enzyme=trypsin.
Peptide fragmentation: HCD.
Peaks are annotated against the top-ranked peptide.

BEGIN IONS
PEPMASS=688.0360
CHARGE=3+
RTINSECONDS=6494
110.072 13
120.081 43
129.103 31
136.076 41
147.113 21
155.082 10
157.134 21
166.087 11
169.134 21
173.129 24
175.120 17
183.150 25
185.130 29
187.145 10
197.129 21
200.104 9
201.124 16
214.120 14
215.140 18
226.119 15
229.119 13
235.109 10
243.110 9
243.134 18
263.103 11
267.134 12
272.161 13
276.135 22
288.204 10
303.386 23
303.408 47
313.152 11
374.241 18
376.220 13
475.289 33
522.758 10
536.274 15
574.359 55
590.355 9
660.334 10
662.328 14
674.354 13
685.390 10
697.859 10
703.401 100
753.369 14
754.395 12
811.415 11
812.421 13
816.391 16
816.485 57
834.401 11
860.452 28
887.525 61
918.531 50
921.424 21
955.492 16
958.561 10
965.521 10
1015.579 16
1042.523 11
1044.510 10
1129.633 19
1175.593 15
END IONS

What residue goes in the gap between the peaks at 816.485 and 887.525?
With a residue mass of 71.037, alanine (A) matches the gap of 71.040.

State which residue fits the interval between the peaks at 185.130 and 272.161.
The spacing of 87.031 matches serine (S), whose residue mass is 87.032.

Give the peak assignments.
  147.113 y1 +K
  374.241 y4 +GGL
  475.289 y5 +T
  574.359 y6 +V
  703.401 y7 +E
  816.485 y8 +I
  887.525 y9 +A
  958.561 y10 +A
  1015.579 y11 +G
  1129.633 y12 +N
  185.130 b2 +LA
  272.161 b3 +S
  834.401 b8
  129.103 y1-H2O
  685.390 y7-H2O
  816.391 b8-H2O
  157.134 a2
  173.129 int(VT-CO)
  200.104 int(GAA)
  201.124 int(VT)
  214.120 int(VN)
  215.140 int(IE-CO)
  226.119 int(PQ)
  229.119 int(EV)
  243.110 int(NGA)
  243.134 int(IE)
  313.152 int(SPQ)
  136.076 Y immonium

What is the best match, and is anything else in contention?
LASPQSSYVNGAAIEVTGGLK
Probability: 99%

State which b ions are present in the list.
b2, b3 and b8.

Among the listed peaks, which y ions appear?
y1, y4, y5, y6, y7, y8, y9, y10, y11 and y12.

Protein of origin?
CG3603-PA (CG3603, B4F631), residues 229 to 249 (shared; other genes: 1).

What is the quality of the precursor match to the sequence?
m/z calculated: 688.0320. Resulting error: +5.8 ppm.